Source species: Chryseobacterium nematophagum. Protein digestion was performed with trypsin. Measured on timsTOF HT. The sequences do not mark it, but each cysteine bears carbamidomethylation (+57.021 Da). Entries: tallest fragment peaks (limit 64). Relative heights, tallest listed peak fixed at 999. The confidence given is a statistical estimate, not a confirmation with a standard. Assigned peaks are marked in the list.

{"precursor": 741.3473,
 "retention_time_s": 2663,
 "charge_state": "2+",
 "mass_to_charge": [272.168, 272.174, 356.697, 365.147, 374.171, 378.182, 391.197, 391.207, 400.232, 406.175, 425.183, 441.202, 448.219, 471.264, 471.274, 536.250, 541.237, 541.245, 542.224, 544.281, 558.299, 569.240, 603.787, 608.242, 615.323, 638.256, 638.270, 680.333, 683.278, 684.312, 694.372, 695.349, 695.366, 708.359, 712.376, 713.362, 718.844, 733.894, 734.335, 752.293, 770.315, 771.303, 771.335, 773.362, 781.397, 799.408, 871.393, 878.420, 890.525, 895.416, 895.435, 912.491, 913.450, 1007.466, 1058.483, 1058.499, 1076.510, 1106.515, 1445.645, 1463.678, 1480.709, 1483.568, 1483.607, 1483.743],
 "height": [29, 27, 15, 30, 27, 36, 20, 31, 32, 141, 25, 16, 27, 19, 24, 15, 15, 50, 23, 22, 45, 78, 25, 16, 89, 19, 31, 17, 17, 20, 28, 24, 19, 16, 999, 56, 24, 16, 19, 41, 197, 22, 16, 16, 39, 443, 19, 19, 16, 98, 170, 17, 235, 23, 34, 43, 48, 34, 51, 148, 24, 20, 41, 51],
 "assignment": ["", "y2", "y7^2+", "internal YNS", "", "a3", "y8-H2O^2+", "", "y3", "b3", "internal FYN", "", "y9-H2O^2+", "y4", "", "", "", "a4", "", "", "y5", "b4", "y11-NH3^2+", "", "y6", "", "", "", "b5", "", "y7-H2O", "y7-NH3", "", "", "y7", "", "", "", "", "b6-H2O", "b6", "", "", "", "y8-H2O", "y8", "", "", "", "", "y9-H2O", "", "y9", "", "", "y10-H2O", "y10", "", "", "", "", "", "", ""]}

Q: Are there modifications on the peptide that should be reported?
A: Yes (cyclisation to pyroglutamate on the N-terminus).

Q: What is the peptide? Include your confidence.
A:
#1 (-17.03)-QFFYNSPGSAQPR	99%

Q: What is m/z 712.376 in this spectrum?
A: The signal at m/z 712.376 corresponds to y7, namely the last 7 residues (PGSAQPR), charge 1+.

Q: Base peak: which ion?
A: You are looking at y7 at m/z 712.376, which corresponds to the last 7 residues (PGSAQPR), charge 1+.